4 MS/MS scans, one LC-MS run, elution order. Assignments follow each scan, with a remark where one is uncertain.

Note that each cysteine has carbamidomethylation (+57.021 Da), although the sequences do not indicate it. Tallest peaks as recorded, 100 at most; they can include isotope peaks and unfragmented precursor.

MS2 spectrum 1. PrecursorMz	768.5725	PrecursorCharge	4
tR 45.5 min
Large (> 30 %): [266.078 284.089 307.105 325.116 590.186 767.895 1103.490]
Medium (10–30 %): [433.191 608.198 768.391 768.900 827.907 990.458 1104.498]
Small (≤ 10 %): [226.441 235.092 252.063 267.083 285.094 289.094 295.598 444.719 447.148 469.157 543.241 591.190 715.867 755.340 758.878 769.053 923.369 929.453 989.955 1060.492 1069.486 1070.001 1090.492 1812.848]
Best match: unidentified

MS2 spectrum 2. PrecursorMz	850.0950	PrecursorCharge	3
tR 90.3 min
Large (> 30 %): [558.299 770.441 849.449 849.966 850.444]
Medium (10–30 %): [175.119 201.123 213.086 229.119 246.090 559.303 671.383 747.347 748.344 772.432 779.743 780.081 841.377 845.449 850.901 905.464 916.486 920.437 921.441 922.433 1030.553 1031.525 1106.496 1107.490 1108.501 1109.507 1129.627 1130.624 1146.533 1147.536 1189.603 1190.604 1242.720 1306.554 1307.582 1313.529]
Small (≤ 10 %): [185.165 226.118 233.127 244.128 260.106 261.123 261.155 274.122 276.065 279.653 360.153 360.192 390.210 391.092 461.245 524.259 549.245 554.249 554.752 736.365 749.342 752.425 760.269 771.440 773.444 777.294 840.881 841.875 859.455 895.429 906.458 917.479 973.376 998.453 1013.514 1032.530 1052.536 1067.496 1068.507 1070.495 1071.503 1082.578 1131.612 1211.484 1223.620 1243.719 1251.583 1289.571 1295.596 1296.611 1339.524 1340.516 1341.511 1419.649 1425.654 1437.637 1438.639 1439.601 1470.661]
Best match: unknown

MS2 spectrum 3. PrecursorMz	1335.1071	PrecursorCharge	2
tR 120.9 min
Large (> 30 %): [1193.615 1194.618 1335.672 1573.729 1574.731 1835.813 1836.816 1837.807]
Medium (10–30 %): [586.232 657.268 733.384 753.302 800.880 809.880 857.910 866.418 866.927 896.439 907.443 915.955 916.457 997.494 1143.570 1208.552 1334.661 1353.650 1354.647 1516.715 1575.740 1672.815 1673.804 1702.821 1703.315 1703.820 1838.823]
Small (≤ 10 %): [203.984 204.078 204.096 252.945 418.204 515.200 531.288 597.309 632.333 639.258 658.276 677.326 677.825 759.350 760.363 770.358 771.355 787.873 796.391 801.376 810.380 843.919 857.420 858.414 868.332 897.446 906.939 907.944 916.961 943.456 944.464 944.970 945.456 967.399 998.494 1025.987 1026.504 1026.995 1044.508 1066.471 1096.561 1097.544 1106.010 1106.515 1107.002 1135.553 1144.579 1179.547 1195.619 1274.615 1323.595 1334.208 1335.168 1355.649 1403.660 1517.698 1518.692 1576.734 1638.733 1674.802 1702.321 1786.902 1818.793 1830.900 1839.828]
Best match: no peptide assigned

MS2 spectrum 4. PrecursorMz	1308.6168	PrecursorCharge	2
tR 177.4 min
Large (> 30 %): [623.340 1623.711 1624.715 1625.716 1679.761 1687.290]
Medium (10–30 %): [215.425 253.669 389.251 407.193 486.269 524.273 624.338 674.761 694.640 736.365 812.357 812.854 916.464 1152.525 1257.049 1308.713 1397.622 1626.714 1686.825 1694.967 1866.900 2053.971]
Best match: unassigned

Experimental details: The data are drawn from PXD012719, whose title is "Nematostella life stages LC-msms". The sample was sourced from Nematostella vectensis. Digest: trypsin. Spectra were recorded on Q Exactive using HCD fragmentation.